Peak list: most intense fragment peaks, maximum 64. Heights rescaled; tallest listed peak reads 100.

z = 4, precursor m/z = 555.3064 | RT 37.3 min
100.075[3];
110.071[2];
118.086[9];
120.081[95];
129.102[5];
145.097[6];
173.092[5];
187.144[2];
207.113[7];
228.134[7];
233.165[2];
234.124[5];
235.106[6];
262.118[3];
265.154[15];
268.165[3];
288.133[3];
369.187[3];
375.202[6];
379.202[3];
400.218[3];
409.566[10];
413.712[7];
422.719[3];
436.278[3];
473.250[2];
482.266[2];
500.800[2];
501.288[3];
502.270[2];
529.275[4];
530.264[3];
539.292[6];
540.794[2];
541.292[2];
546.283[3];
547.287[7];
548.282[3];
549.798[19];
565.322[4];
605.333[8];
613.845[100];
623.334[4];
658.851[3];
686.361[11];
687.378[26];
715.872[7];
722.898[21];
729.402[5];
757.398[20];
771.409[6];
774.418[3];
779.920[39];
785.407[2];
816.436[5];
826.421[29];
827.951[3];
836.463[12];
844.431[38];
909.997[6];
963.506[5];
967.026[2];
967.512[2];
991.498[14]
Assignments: imm F 120.081, y1-H2O 129.102, a2 145.097, b2 173.092, int(LN) 228.134, int(NF-CO) 234.124, int(NF) 262.118, b3-H2O 268.165, int(LNF) 375.202, b4 400.218, y10+++ 409.566, y7++ 436.278, y12+++ 482.266, y8++ 500.800, b5-H2O 529.275, b5-NH3 530.264, b5 547.287, y9++ 565.322, y10-NH3++ 605.333, y10++ 613.845, y11++ 687.378, y12++ 722.898, y13-NH3++ 771.409, b7 774.418, y13++ 779.920, y14-NH3++ 827.951, y14++ 836.463, y15++ 909.997, y16++ 967.026
Proposed peptides:
  ATLNFLNAFPEEIRLRGEK (confident)
Modified residues: none | Theoretical neutral mass: 2217.1906 Da | Error: +2.7 ppm | Intensity explained: 62% | From protein: Non-specific serine/threonine protein kinase (Amuc_1769, B2UMN1) | Species: Akkermansia muciniphila | Precursor neutral mass: 2217.196 Da | Order taken from the database: A1-T2, I13-K19
Further peaks fit a co-eluting peptide: RPDIGFASFV, charge 2, m/z 554.79; its peaks: y1 118.086, y2 265.154, b3 369.187, b5 539.292, b6 686.361, b7 757.398, b8 844.431, b9 991.498

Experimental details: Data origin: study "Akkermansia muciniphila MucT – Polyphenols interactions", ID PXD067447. Organism(s): Akkermansia muciniphila ATCC BAA-835. Sample conditions: strain: MucT (ATCC BAA-835); material: cells; medium: basal medium; treatment: vehicle control; time: 21 h. Protease used: trypsin. Run on Orbitrap Exploris 480, fragmented with HCD.